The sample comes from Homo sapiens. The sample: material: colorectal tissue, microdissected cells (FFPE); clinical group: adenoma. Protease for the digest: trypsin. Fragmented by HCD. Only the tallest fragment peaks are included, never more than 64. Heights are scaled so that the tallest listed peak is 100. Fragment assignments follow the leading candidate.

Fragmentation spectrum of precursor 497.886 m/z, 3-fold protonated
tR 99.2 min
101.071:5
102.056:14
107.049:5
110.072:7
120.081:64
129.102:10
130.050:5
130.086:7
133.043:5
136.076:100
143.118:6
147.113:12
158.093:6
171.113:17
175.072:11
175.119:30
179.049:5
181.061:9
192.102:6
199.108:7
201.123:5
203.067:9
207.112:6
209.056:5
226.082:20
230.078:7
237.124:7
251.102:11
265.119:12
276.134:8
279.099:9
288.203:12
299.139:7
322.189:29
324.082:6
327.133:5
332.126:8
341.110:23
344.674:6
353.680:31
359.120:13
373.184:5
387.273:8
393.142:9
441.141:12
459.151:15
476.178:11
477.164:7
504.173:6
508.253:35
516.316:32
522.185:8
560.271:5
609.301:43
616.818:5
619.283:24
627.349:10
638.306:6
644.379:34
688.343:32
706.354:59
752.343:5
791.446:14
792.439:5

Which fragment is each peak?
y1 at 175.119 | y2 at 322.189 | y4 at 508.253 | y5 at 609.301 | y6 at 706.354 | y6^2+ at 353.680 | b3 at 359.120 | b4 at 522.185 | y1-NH3 at 158.093 | y6-H2O at 688.343 | y6-H2O^2+ at 344.674 | b2-H2O at 226.082 | b3-H2O at 341.110 | b4-H2O at 504.173 | a1 at 102.056 | int TP-CO at 171.113 | int TP at 199.108 | int ND at 230.078 | int YT-CO at 237.124 | int DY-CO at 251.102 | int YT at 265.119 | int DY at 279.099 | int YY-CO at 299.139 | int YY at 327.133 | int NDY at 393.142 | imm F at 120.081 | imm Y at 136.076

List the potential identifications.
ENDYYTPTGEFR, probability 99%

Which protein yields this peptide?
Dolichyl-diphosphooligosaccharide--protein glycosyltransferase subunit STT3A (STT3A, P46977), residues 614 to 625.

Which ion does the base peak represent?
The signal at m/z 136.076 corresponds to imm Y, namely the immonium ion of tyrosine.